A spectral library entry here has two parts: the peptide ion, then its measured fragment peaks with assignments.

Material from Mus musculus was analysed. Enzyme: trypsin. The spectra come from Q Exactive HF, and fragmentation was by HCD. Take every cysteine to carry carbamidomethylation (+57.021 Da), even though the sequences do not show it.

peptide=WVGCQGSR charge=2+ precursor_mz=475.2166
120.081 ... 24
127.086 ... 3
129.102 ... 32
130.065 ... 18
130.086 ... 9
132.081 ... 18
136.075 ... 4
144.080 ... 4
145.075 ... 3
147.112 ... 13
157.060 ... 4
157.133 ... 8
158.092 ... 14 y1-NH3
159.091 ... 48 W immonium
169.132 ... 3
170.060 ... 37
172.114 ... 10
174.087 ... 4
175.118 ... 68 y1
185.128 ... 4
185.165 ... 3
186.127 ... 23
187.086 ... 14
196.111 ... 3
199.179 ... 4
201.122 ... 3
213.139 ... 14
217.136 ... 21
223.606 ... 4
239.094 ... 5
241.133 ... 39
245.129 ... 9
257.160 ... 3
258.159 ... 46 a2
269.129 ... 4
271.178 ... 4
298.155 ... 8
299.060 ... 3
302.147 ... 3 y3-NH3
319.170 ... 3 y3
326.146 ... 3
361.649 ... 4
385.202 ... 3
385.254 ... 48
388.180 ... 4
411.184 ... 9
430.198 ... 3
430.256 ... 3
443.747 ... 39
447.229 ... 5 y4
487.300 ... 8
502.240 ... 29
558.335 ... 5
566.239 ... 7
586.330 ... 16
607.259 ... 12 y5
650.325 ... 11
664.280 ... 100 y6
666.274 ... 3
684.379 ... 5
685.393 ... 8
704.387 ... 3
763.350 ... 38 y7
821.359 ... 5
Estimated probability: 0.99

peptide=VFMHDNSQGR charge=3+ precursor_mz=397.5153
120.081 ... 100 F immonium
127.086 ... 6
129.102 ... 65
130.086 ... 29
136.075 ... 20
138.066 ... 4
147.112 ... 33
155.081 ... 6
157.133 ... 49
158.093 ... 18 y1-NH3
166.060 ... 16
173.128 ... 15
175.119 ... 36 y1
181.108 ... 7
185.127 ... 13
196.090 ... 5
197.128 ... 7
201.123 ... 7
203.117 ... 40
216.095 ... 3 internal SQ
219.149 ... 17 a2
225.098 ... 7 internal HD-CO
232.139 ... 14 y2
235.082 ... 7
241.110 ... 9 internal MH-CO
244.165 ... 10
251.122 ... 19
251.148 ... 4
252.079 ... 8
252.108 ... 7
253.092 ... 37 internal HD
258.108 ... 3
260.196 ... 8
269.104 ... 26 internal MH
272.170 ... 4
277.117 ... 7
320.135 ... 5
343.169 ... 5 y3-NH3
360.197 ... 7 y3
367.134 ... 7 internal HDN
399.204 ... 13
405.171 ... 12
407.182 ... 64 y7(2+)
416.175 ... 7 b7(2+)
447.231 ... 14 y4
466.204 ... 6
472.704 ... 8 y8(2+)
497.281 ... 9
513.241 ... 7
516.249 ... 10
517.301 ... 6
544.248 ... 9 y5-NH3
546.271 ... 8
552.281 ... 5
561.272 ... 50 y5
595.280 ... 8
596.350 ... 6
612.310 ... 23
615.326 ... 6
659.271 ... 9 y6-NH3
664.365 ... 19
676.298 ... 83 y6
796.335 ... 6 y7-NH3
813.357 ... 33 y7
Estimated probability: 0.99

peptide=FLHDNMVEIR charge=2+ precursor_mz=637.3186
120.081 ... 60 F immonium
129.102 ... 33
130.086 ... 16
136.075 ... 25
138.066 ... 3
147.112 ... 27
156.076 ... 2
158.092 ... 10 y1-NH3
166.060 ... 5
169.096 ... 7
175.119 ... 47 y1
181.109 ... 9
183.113 ... 5
200.138 ... 12
201.123 ... 3
217.135 ... 8
218.149 ... 8
223.154 ... 6 internal LH-CO
226.156 ... 5
230.076 ... 5 internal DN
233.163 ... 25 a2
234.123 ... 3
244.164 ... 21
245.128 ... 5
246.126 ... 31
251.149 ... 14 internal LH
253.092 ... 41 internal HD
260.105 ... 5
271.176 ... 6 y2-NH3
274.121 ... 30
288.202 ... 57 y2
305.184 ... 14
349.124 ... 6
360.151 ... 3
361.116 ... 9 internal DNM
367.134 ... 6 internal HDN
380.206 ... 12 b3-H2O
384.117 ... 12
386.112 ... 40
387.204 ... 16
398.217 ... 17 b3
412.110 ... 5
413.111 ... 7
414.107 ... 27
417.247 ... 10 y3
442.159 ... 7
498.171 ... 5
498.240 ... 6 y8-H2O(2+)
498.732 ... 3 y8-NH3(2+)
507.243 ... 69 y8(2+)
516.313 ... 12 y4
563.785 ... 5 y9(2+)
597.244 ... 7
620.315 ... 6
647.350 ... 12 y5
726.286 ... 8
744.369 ... 7 y6-NH3
761.394 ... 52 y6
839.369 ... 3
858.410 ... 3 y7-H2O
859.414 ... 12
876.421 ... 100 y7
887.396 ... 6
1013.481 ... 42 y8
Estimated probability: 0.99

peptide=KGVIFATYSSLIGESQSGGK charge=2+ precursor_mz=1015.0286
129.102 ... 70 y1-H2O
147.113 ... 16 y1
175.119 ... 52
213.160 ... 22 internal VI
215.422 ... 13
257.198 ... 14 a3
261.157 ... 17 y3
285.191 ... 27 b3
304.964 ... 49
316.561 ... 13
343.192 ... 16
348.185 ... 24 y4
370.280 ... 26 a4
398.275 ... 30 b4
545.341 ... 25 b5
563.281 ... 21 y6
616.382 ... 17 b6
748.823 ... 14
749.339 ... 100 y8
933.170 ... 17
1149.573 ... 22 y12
1312.653 ... 20 y13
1414.679 ... 19
1484.706 ... 23 y15
1631.785 ... 27 y16
Estimated probability: 0.99